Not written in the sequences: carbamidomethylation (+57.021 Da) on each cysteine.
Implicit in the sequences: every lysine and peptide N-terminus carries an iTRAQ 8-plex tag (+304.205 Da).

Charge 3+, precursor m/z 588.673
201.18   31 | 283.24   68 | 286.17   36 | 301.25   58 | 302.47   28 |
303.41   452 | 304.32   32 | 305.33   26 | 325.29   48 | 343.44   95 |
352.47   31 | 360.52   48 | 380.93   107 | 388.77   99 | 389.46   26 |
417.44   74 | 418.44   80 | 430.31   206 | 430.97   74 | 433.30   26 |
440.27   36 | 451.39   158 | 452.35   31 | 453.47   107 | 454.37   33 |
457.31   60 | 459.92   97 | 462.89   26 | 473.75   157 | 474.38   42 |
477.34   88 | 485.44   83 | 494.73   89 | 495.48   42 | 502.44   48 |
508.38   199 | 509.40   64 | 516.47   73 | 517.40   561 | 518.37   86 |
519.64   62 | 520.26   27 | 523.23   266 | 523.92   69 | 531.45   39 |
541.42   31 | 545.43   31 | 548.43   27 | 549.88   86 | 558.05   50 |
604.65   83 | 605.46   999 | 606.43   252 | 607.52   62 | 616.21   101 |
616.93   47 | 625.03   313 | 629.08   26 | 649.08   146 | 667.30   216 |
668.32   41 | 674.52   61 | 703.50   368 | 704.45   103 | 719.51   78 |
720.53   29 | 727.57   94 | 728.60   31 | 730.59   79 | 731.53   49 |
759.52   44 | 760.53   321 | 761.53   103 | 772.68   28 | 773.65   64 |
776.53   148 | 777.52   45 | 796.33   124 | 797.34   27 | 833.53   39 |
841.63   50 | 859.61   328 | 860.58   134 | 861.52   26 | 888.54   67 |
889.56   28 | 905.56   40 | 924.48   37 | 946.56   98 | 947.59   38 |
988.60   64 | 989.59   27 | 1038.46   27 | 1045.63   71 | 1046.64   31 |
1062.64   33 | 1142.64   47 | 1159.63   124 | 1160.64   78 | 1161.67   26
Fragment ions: [(303.41, "y3 2+"), (380.93, "b5 2+"), (388.77, "y5 2+"), (430.31, "b6 2+"), (451.39, "y1"), (452.35, "y1 iso1"), (453.47, "y6 2+"), (477.34, "b2"), (508.38, "y2"), (509.40, "y2 iso1"), (531.45, "y8 2+"), (605.46, "y3"), (606.43, "y3 iso1"), (703.50, "b4"), (704.45, "b4 iso1"), (719.51, "y4"), (720.53, "y4 iso1"), (759.52, "y5-NH3"), (760.53, "b5"), (761.53, "b5 iso1"), (776.53, "y5"), (777.52, "y5 iso1"), (859.61, "b6"), (860.58, "b6 iso1"), (905.56, "y6"), (988.60, "b7"), (989.59, "b7 iso1"), (1045.63, "b8"), (1046.64, "b8 iso1"), (1159.63, "b9"), (1160.64, "b9 iso1")]
Interpretation: GDIIGVEGNPGK
Certainty: high
Other possibilities: -
Calculated monoisotopic mass: 1763.0039 Da
Explained intensity: 50%
Bonds covered: 9 of 11
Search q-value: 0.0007
Order not shown by the fragments: G1-D2

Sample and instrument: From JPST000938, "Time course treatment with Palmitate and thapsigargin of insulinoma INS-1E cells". Organism: Rattus rattus. Recorded for this sample: material: INS-1E insulinoma cells; strain: INS-1E. The peptides result from digestion with trypsin. Spectra were recorded on LTQ Orbitrap Velos using CID fragmentation. MS2 resolution: low (0.5 m/z tolerance).